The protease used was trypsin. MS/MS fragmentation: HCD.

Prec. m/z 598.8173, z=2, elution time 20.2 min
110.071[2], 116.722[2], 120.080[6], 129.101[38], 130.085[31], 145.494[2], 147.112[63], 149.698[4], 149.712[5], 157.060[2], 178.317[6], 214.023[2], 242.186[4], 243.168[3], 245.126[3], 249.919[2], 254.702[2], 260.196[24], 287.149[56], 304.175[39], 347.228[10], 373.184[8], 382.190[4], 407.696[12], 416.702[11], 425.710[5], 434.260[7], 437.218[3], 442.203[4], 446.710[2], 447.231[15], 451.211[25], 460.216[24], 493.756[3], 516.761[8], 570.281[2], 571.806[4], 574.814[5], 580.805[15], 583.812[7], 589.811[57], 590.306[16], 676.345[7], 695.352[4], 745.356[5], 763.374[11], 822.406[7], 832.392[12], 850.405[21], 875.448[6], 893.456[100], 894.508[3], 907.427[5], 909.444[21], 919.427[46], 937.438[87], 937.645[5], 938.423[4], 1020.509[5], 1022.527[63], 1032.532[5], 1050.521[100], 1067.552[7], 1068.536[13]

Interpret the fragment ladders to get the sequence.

A precursor at m/z 598.8173 with charge 2+ means a neutral mass of 1195.620 Da.

y series, C-terminal residue first, counted from water plus a proton (19.018):
y1 147.112: +128.094 = K
y2 260.196: +113.084 = L/I
y3 347.228: +87.032 = S
y4 434.260: +87.032 = S
y 695.352: +261.092 = a gap (could be F + N, or M(+15.99) + N, in either order)
y 893.456: +198.104 = a gap (could be P + T, in either order)
Interval from the last y ion to the full peptide (MH+): 303.17 = a gap (could be F + R, in either order)

b ions read from the N-terminal end; the starting point is a proton (1.007):
b2 304.175: +303.168 = a gap (could be F + R, in either order)
b 676.345: +372.170 = maybe W + W
b 763.374: +87.029 = S
b 850.405: +87.031 = S
b 937.438: +87.033 = S
b 1050.521: +113.083 = L/I
The last b ion falls 128.10 short of MH+ minus water, which corresponds to K

b 676.345 plus y 695.352 differs from the neutral mass plus two protons by 174.06 = maybe S + S

Reading, N- to C-terminus: [gap 303.168][gap 198.104][gap 174.06]SSSLK (unresolved stretches are given as masses). Any L could be I.

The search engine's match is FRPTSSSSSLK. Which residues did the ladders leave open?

- FR: calculated 303.170, observed 303.168
- PT: calculated 198.100, observed 198.104
- SS: calculated 174.064, observed 174.06
Total: 1195.620 Da calculated, 1195.620 Da from the precursor.

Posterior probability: 99%
Peak annotations:
147.112,y1+ +K
260.196,y2+ +L
347.228,y3+ +S
434.260,y4+ +S
695.352,y7+ +SSS
893.456,y9+ +PT
447.231,y9++
304.175,b2+ +FR
676.345,b6+
763.374,b7+ +S
382.190,b7++
850.405,b8+ +S
425.710,b8++
937.438,b9+ +S
1050.521,b10+ +L
129.101,y1-H2O+
130.085,y1-NH3+
242.186,y2-H2O+
243.168,y2-NH3+
875.448,y9-H2O+
1032.532,y10-NH3+
287.149,b2-NH3+
745.356,b7-H2O+
373.184,b7-H2O++
832.392,b8-H2O+
416.702,b8-H2O++
919.427,b9-H2O+
460.216,b9-H2O++
516.761,b10-H2O++
822.406,a8+
909.444,a9+
1022.527,a10+
589.811,p-H2O++
590.306,p-NH3++
120.080,F immonium